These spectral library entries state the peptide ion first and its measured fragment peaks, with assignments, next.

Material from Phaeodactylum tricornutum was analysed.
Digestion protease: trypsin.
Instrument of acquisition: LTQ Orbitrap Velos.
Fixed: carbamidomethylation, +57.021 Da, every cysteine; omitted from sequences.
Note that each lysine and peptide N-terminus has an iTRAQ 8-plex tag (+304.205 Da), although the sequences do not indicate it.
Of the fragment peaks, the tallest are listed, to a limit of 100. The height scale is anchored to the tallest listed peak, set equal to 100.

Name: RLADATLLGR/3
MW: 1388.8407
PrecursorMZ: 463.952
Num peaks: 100
110.071 16
112.087 9 imm(R-NH3)
126.055 5
136.076 12
139.087 5
141.095 6
143.100 6
145.108 6
147.110 5
149.117 6
153.109 20
157.097 17
158.092 15 y1-NH3
159.104 9
161.112 8
174.055 9
175.119 55 y1
201.184 9
203.184 5
215.114 12 y2-NH3
219.194 12
221.195 5
231.159 17 b1 2+
232.141 9 y2
305.208 11
309.221 6
321.697 6
322.233 6
323.217 5 b3 2+
328.198 7 y3-NH3
331.733 5
332.224 6
344.741 11
345.224 18 y3
369.256 7
380.733 100 b4 2+
404.279 6
416.252 10 b5 2+
418.292 15
441.588 12
441.921 19
444.284 24
444.761 5
449.283 10
451.315 25
452.280 8
454.737 5
455.277 6
457.771 13 b6-H2O 2+
457.950 16 parent-H2O 3+
458.320 10
466.775 41 b6 2+
467.270 9
467.317 16
470.250 8
496.252 14
503.821 9
509.324 8
514.314 9 b7-H2O 2+
523.317 26 b7 2+
531.292 4
532.338 5
550.382 6
557.371 12 b2-NH3
559.356 23 y5
563.297 4
566.380 6
569.375 4
585.273 13
590.320 7
593.302 4
595.317 10
599.291 13
603.372 4
606.327 5
615.368 5
620.353 7
621.367 17
622.370 25
628.406 5 b3-NH3
630.393 56 y6
694.390 6
698.354 5
712.377 5
743.433 10 b4-NH3
745.420 19 y7
760.459 5 b4
769.397 15
781.472 8
783.472 18
785.466 6
814.474 4 b5-NH3
816.456 9 y8
821.445 9
822.445 9
837.441 8
914.532 5 b6-H2O
929.547 6 y9
932.548 10 b6
1045.624 8 b7
Estimated confidence: very high, 99%

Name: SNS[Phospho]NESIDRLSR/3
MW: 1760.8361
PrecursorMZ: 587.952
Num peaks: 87
100.649 1
106.723 2
107.548 1
108.883 1
112.087 2 imm(R-NH3)
123.074 1
132.263 1
141.092 1
143.100 2
145.101 2
151.141 1
159.060 2
163.111 2
175.118 9 y1
201.182 3
214.664 1
219.193 2
221.195 3
228.483 1
262.151 2 y2
266.171 14 y4 2+
298.141 2
322.668 2
325.281 1
343.573 1
345.175 2
375.233 3 y3
392.244 3 b1
416.097 1
423.373 1
423.741 11 y7 2+
425.806 1
446.263 6
472.257 1
480.769 8
489.777 16
498.778 2
506.287 2 b2
530.307 7
530.802 4
537.267 2
538.764 5
539.311 93
545.283 5 y9 2+
548.317 9
549.285 11
549.621 13
555.291 100 parent-H3PO4 3+
561.295 16
562.312 1
575.307 2 b3-H3PO4
578.802 2
579.793 3 y10-H3PO4 2+
580.811 2
582.289 2
604.909 2
629.334 6 y5-NH3
630.345 3
671.329 5
680.333 16
689.344 3 b4-H3PO4
723.349 4
731.887 2
742.435 2
750.367 3
752.895 2
753.375 4
758.372 3
759.377 5
760.895 2
761.384 4
762.386 5
773.412 3
774.401 2
817.275 1
818.393 3 b5-H3PO4
829.453 2 y7-NH3
928.394 2
933.511 3
935.525 3
958.476 2
1045.551 2
1080.520 1
1133.519 2
1271.898 1
1272.025 1
1630.613 2
Estimated confidence: very high, 99%

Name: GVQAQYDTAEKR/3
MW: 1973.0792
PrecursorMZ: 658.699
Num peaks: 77
101.555 3
102.251 3
125.885 3
130.178 3
136.074 5 imm(Y)
137.968 4
141.698 3
143.101 4
143.108 4
145.100 6
149.117 3
153.968 4
157.096 5
159.103 6
159.410 4
160.087 3
162.115 3
175.118 10 y1
197.011 4
201.183 17
203.185 4
205.188 6
219.194 11
221.194 6
223.200 8
240.741 3
271.625 3
272.169 5
303.132 4
304.210 4 y2 2+
305.208 8 tag ion
356.191 4
362.232 8 b1
399.691 4
402.281 3
454.774 20 y5 2+
461.295 10 b2
474.287 16
478.326 4
491.280 6
492.294 100
497.908 4
532.308 4
539.224 4
548.375 5
589.354 11 b3
603.297 4
603.639 6
604.940 3
608.652 7
608.865 7
623.335 12
624.680 6
625.031 12
640.327 9
641.338 16
660.386 5 b4
713.567 4
749.394 5
757.378 4
813.508 6
819.419 4
835.438 28
878.457 7
907.483 5
908.522 4
915.480 5
916.495 5
917.495 6
1023.584 5 y6
1058.761 3
1066.541 6 b7
1186.629 4 y7
1277.591 4
1306.183 4
1365.657 7
1367.634 4
Estimated confidence: very high, 99%

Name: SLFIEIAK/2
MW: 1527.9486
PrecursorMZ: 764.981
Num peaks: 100
102.055 3 imm(E)
110.071 4
129.102 6
130.087 3
136.075 6
139.087 7
141.094 12
143.101 19
145.107 22
147.109 14
149.116 4
157.098 6
159.104 10
161.111 14
165.118 6
170.100 3
173.130 3
175.120 3
184.634 2
187.125 3
188.110 8
188.153 5
190.152 3
192.115 2
201.125 8
201.184 100
203.184 30
205.190 19
213.088 4
215.123 6
215.137 6 IE-CO internal
219.194 56
221.194 17
223.201 11
229.119 3
233.133 7
233.165 9 LF-CO internal
241.139 4
243.133 8 IE internal
251.141 4
255.085 13
257.093 24
259.094 32
259.147 6
261.160 12 LF internal
287.142 5
304.169 5
305.210 21 tag ion
322.182 2
322.237 4
338.205 2
342.130 4
348.192 10
362.234 5
364.248 7 a1
371.581 2
374.232 37 y4-NH3 2+
384.448 2
390.201 7 FIE internal
391.238 5
392.243 72 b1
417.249 3
434.213 5
451.315 41 y1
459.322 8
477.331 24 a2
487.315 18 b2-H2O
488.309 3
505.326 53 b2
521.332 4
522.354 30 y2
523.349 3
532.792 6
546.291 6
586.359 2
590.309 4
596.634 2
604.278 2
609.772 2
624.399 33 a3
634.386 4 b3-H2O
635.438 12 y3
651.401 5
652.395 85 b3
737.487 6
866.521 8 a5
876.511 3 b5-H2O
877.565 6 y5
894.522 52 b5
1007.609 11 b6
1008.598 6
1024.629 5 y6
1064.587 3
1078.637 5 b7
1092.576 7
1177.667 4
1206.717 3
1224.747 16
1368.812 5
1427.372 2
Estimated confidence: very high, 99%